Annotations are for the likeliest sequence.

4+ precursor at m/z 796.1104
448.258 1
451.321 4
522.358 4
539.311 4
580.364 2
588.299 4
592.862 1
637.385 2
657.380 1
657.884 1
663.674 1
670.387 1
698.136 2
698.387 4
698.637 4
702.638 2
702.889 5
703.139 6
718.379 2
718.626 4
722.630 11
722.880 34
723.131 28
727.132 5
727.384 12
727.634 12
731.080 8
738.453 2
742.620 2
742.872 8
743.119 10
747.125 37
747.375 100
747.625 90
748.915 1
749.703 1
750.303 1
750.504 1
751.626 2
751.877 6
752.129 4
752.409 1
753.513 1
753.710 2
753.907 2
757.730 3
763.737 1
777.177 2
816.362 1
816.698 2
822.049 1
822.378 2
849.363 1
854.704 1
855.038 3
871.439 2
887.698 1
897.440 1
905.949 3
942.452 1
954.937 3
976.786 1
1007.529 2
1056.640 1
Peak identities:
y_1 451.321
b_7-H3PO4++ 588.299
y_2 522.358
y_10-H3PO4++ 905.949
y_10++ 954.937
y_3 637.385
y_9++ 871.439
y_4 752.409
y_8-H3PO4++ 748.915
y_5++ 592.862
b_3 670.387
y_6++ isotope 657.884
y_6++ 657.380
b_5-H3PO4++ 448.258
Candidates, best first:
1. [TMTpro]-EHVS[Phospho]RS[Phospho]IS[Phospho]FNS[Phospho]EK[TMTpro]DDAK[TMTpro] 0.85
2. another sequence or form 0.15
Modifications: a TMTpro tag on the N-terminus, phosphorylation on S4, phosphorylation on S6, phosphorylation on S8, phosphorylation on S11, a TMTpro tag on K13 and a TMTpro tag on K17
Chemical formula: C105[13C]21H208N28[15N]6O52P4
Precursor mass error: -0.9 ppm
Backbone bonds with an ion: 9 of 16
Neutral mass: 3180.412 Da

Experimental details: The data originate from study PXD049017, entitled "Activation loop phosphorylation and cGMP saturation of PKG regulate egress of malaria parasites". The specimen is from Plasmodium falciparum 3D7. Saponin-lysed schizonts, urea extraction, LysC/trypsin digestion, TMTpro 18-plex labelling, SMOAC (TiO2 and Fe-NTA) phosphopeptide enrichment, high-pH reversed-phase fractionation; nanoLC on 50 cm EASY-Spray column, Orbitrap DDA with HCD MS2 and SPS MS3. Sample details: strain: 3D7; material: schizonts; treatment: compound 2 for 2 h then washout for 15 min; extract: phosphopeptides (SMOAC TiO2 and Fe-NTA), high pH reversed-phase fraction; tmt mix: PKG-GFP control, pkg T695A and pkg T695E lines (rapamycin treated), 3 biological x 2 technical replicates; fraction: 4. The proteins underwent trypsin digestion. Spectra from Orbitrap Eclipse, fragmentation method CID.